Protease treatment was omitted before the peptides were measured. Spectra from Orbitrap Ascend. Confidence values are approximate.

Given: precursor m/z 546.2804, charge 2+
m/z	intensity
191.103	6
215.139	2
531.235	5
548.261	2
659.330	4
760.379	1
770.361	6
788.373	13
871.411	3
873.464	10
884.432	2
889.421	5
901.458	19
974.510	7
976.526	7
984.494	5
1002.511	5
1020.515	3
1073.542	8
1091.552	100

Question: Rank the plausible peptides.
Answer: DRMQKEITA (prob. 99%)

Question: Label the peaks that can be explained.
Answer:
1091.55 parent
901.46 b7
788.37 b6
873.46 a7
974.51 a8
976.53 y8
191.10 y2
770.36 b6-H2O
984.49 b8-H2O
1002.51 b8
531.24 b4
659.33 b5
884.43 b7-NH3
760.38 a6

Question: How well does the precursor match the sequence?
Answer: The error is +2.0 ppm relative to the theoretical m/z of 546.2793.